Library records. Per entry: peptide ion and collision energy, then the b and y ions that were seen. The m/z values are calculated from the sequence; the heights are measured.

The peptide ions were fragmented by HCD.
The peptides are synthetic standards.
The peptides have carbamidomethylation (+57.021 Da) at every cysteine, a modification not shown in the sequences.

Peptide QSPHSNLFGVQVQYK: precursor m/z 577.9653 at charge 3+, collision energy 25
1. mz: 147.11 ab: 8 label: y1
2. mz: 216.10 ab: 7 label: b2
3. mz: 310.18 ab: 6 label: y2
4. mz: 326.15 ab: 2 label: b6^2+
5. mz: 333.18 ab: 6 label: y5^2+
6. mz: 382.69 ab: 12 label: b7^2+
7. mz: 411.23 ab: 2 label: y7^2+
8. mz: 438.23 ab: 10 label: y3
9. mz: 456.22 ab: 8 label: b8^2+
10. mz: 484.73 ab: 12 label: b9^2+
11. mz: 534.27 ab: 2 label: b10^2+
12. mz: 537.30 ab: 25 label: y4
13. mz: 598.30 ab: 3 label: b11^2+
14. mz: 647.83 ab: 2 label: b12^2+
15. mz: 651.28 ab: 7 label: b6
16. mz: 665.36 ab: 61 label: y5
17. mz: 710.37 ab: 1 label: y12^2+
18. mz: 711.86 ab: 1 label: b13^2+
19. mz: 758.90 ab: 10 label: y13^2+
20. mz: 764.37 ab: 28 label: b7
21. mz: 802.41 ab: 4 label: y14^2+
22. mz: 821.45 ab: 100 label: y7
23. mz: 911.44 ab: 5 label: b8
24. mz: 968.52 ab: 34 label: y8
25. mz: 1067.53 ab: 4 label: b10

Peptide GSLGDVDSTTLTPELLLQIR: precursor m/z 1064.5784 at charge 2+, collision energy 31
1. mz: 175.12 ab: 7 label: y1
2. mz: 258.14 ab: 5 label: b3
3. mz: 288.20 ab: 6 label: y2
4. mz: 315.17 ab: 5 label: b4
5. mz: 416.26 ab: 9 label: y3
6. mz: 430.19 ab: 12 label: b5
7. mz: 529.26 ab: 11 label: b6
8. mz: 529.35 ab: 12 label: y4
9. mz: 642.43 ab: 7 label: y5
10. mz: 644.29 ab: 8 label: b7
11. mz: 731.32 ab: 4 label: b8
12. mz: 755.51 ab: 8 label: y6
13. mz: 832.37 ab: 4 label: b9
14. mz: 933.42 ab: 3 label: b10
15. mz: 981.61 ab: 100 label: y8
16. mz: 1082.66 ab: 57 label: y9
17. mz: 1195.74 ab: 27 label: y10
18. mz: 1296.79 ab: 32 label: y11
19. mz: 1397.84 ab: 17 label: y12
20. mz: 1484.87 ab: 19 label: y13
21. mz: 1599.90 ab: 28 label: y14
22. mz: 1698.96 ab: 7 label: y15

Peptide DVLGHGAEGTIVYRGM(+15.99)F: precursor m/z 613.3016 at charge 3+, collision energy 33
1. mz: 166.09 ab: 42 label: y1
2. mz: 215.10 ab: 24 label: b2
3. mz: 313.12 ab: 2 label: y2
4. mz: 328.19 ab: 1 label: b3
5. mz: 370.14 ab: 1 label: y3
6. mz: 385.21 ab: 2 label: b4
7. mz: 394.69 ab: 8 label: y6^2+
8. mz: 418.70 ab: 2 label: b9^2+
9. mz: 469.22 ab: 5 label: b10^2+
10. mz: 522.27 ab: 17 label: b5
11. mz: 526.24 ab: 15 label: y4
12. mz: 579.29 ab: 13 label: b6
13. mz: 650.33 ab: 13 label: b7
14. mz: 689.31 ab: 100 label: y5
15. mz: 734.88 ab: 4 label: b14^2+
16. mz: 763.39 ab: 4 label: b15^2+
17. mz: 779.37 ab: 18 label: b8
18. mz: 788.38 ab: 90 label: y6
19. mz: 812.40 ab: 4 label: y15^2+
20. mz: 836.39 ab: 18 label: b9
21. mz: 836.91 ab: 4 label: b16^2+
22. mz: 901.46 ab: 14 label: y7
23. mz: 937.44 ab: 35 label: b10
24. mz: 1050.52 ab: 10 label: b11

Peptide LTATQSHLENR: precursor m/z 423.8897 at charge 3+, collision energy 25
1. mz: 175.12 ab: 1 label: y1
2. mz: 215.14 ab: 15 label: b2
3. mz: 289.16 ab: 7 label: y2
4. mz: 334.68 ab: 2 label: y5^2+
5. mz: 378.19 ab: 3 label: y6^2+
6. mz: 418.20 ab: 8 label: y3
7. mz: 442.22 ab: 8 label: y7^2+
8. mz: 492.75 ab: 30 label: y8^2+
9. mz: 528.27 ab: 100 label: y9^2+
10. mz: 531.29 ab: 8 label: y4
11. mz: 578.79 ab: 80 label: y10^2+
12. mz: 668.35 ab: 8 label: y5
13. mz: 739.37 ab: 1 label: b7
14. mz: 755.38 ab: 13 label: y6
15. mz: 883.44 ab: 5 label: y7
16. mz: 984.49 ab: 2 label: y8

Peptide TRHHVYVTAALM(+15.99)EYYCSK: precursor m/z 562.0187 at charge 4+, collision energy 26
1. mz: 147.11 ab: 3 label: y1
2. mz: 234.14 ab: 6 label: y2
3. mz: 316.17 ab: 6 label: b5^2+
4. mz: 394.18 ab: 10 label: y3
5. mz: 395.21 ab: 2 label: b3
6. mz: 397.71 ab: 6 label: b6^2+
7. mz: 447.24 ab: 7 label: b7^2+
8. mz: 466.24 ab: 6 label: b12^3+
9. mz: 497.76 ab: 8 label: b8^2+
10. mz: 498.69 ab: 11 label: y7^2+
11. mz: 532.27 ab: 7 label: b4
12. mz: 533.28 ab: 32 label: b9^2+
13. mz: 557.24 ab: 23 label: y4
14. mz: 568.80 ab: 100 label: b10^2+
15. mz: 625.34 ab: 33 label: b11^2+
16. mz: 631.34 ab: 3 label: b5
17. mz: 698.86 ab: 12 label: b12^2+
18. mz: 720.30 ab: 19 label: y5
19. mz: 763.38 ab: 13 label: b13^2+
20. mz: 849.34 ab: 31 label: y6
21. mz: 996.38 ab: 10 label: y7